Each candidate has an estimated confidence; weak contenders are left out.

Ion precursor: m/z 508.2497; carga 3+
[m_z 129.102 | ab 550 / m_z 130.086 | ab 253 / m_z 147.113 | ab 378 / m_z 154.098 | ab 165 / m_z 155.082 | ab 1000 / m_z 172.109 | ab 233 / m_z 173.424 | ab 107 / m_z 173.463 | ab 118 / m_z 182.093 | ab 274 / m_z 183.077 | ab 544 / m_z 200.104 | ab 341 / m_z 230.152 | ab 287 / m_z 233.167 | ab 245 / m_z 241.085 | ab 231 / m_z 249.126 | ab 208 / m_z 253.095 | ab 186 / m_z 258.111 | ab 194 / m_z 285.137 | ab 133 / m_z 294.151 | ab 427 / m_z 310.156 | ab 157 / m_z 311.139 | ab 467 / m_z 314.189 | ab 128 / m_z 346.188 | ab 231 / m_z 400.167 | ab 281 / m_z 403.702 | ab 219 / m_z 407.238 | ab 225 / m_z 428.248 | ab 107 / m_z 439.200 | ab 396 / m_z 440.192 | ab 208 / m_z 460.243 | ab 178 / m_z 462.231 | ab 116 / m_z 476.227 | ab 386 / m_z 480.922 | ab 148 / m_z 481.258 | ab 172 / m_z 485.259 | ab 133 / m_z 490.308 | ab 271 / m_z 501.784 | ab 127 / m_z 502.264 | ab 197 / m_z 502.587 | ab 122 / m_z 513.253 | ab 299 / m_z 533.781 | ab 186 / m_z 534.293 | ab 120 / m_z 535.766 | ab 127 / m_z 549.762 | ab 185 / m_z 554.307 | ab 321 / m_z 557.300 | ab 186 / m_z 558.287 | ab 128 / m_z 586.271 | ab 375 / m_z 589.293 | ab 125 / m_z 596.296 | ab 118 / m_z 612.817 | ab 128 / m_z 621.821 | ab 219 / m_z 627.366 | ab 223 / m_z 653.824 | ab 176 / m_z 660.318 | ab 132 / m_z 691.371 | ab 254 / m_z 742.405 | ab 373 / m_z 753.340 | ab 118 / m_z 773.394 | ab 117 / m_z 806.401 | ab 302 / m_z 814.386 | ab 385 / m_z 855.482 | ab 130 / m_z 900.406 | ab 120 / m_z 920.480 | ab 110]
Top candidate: QAQEFIDHFIM(ox)K
Match confidence: 99%
Theoretical neutral mass: 1521.7286 Da; Error: -0.9 ppm; Explained intensity: 67%; Protein's organism: Fusobacterium nucleatum; Neutral mass: 1521.727 Da; Order not fixed by the main ion series: Q1-A2, Q3-E4
Explained peaks:
* 147.113 = y1
* 294.151 = y2
* 407.238 = y3
* 554.307 = y4
* 691.371 = y5
* 346.188 = y5²⁺
* 806.401 = y6
* 403.702 = y6²⁺
* 460.243 = y7²⁺
* 533.781 = y8²⁺
* 200.104 = b2
* 129.102 = y1-H2O
* 130.086 = y1-NH3
* 230.152 = y2-CH4SO
* 490.308 = y4-CH4SO
* 627.366 = y5-CH4SO
* 314.189 = y5-CH4SO²⁺
* 855.482 = y7-CH4SO
* 428.248 = y7-CH4SO²⁺
* 501.784 = y8-CH4SO²⁺
* 589.293 = y9-H2O²⁺
* 653.824 = y10-NH3²⁺
* 182.093 = b2-H2O
* 183.077 = b2-NH3
* 310.156 = b3-H2O
* 311.139 = b3-NH3
* 439.200 = b4-H2O
* 586.271 = b5-H2O
* 814.386 = b7-H2O
* 476.227 = b8-H2O²⁺
* 549.762 = b9-H2O²⁺
* 172.109 = a2
* 502.587 = precursor-NH3³⁺
* 253.095 = int. DH
* 258.111 = int. QE
* 285.137 = int. HF
* 400.167 = int. DHF
* 513.253 = int. FIDH

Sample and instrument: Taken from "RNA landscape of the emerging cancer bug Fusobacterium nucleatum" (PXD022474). Sample species: Fusobacterium nucleatum subsp. nucleatum ATCC 23726. Sample details: strain: ATCC 23726. enzyme=trypsin. Data were collected with HCD fragmentation on Orbitrap Fusion.